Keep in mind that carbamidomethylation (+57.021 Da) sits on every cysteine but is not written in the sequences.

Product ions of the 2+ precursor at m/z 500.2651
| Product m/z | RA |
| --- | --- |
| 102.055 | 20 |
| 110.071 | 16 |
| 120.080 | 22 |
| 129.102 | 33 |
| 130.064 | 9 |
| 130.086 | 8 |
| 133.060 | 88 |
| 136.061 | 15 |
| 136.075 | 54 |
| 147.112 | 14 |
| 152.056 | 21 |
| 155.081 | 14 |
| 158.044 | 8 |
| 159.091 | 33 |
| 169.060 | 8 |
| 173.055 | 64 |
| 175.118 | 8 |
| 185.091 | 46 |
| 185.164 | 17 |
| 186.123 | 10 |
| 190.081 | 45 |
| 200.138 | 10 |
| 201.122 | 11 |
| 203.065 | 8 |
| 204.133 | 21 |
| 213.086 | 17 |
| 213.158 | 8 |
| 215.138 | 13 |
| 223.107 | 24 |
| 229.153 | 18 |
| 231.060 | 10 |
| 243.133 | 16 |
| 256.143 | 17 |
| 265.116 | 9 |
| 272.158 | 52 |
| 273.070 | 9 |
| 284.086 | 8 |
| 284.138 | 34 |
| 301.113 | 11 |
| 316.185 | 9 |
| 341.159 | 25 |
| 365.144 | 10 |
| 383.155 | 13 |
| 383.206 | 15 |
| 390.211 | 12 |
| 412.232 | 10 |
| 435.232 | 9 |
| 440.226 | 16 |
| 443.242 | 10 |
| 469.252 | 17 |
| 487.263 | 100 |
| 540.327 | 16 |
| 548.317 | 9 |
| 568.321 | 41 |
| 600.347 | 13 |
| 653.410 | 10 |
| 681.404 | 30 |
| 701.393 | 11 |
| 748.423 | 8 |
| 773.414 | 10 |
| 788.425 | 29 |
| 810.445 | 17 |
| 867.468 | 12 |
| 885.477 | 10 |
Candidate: KGPWVLEGN
Probability: 0.99
Chemical formula: C46H70N12O13
Theoretical neutral mass: 998.5185 Da
Precursor mass error: -2.9 ppm
Bond coverage: 6 of 8
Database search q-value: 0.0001
Peptide ends: one end was not made by the enzyme
Order not fixed by the main ion series: K1-G2, P3-W4
Assignments: Imm-E = 102.06, y1 = 133.06, Imm-W = 159.09, y2-NH3 = 173.06, b2 = 186.12, y2 = 190.08, y3-H2O = 301.11, internal-GPW = 341.16, internal-PWV = 383.21, internal-GPWV = 440.23, b4 = 469.25, a5 = 540.33, b5 = 568.32, a6 = 653.41, b6 = 681.40, b7 = 810.45, b8 = 867.47

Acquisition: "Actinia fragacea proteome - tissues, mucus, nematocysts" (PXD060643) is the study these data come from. Sample organism: Actinia fragacea. Recorded for this sample: extract: SDT buffer protein extract, trypsin digest. Proteolysis: trypsin. Spectra were acquired by HCD fragmentation; the instrument was Q Exactive HF.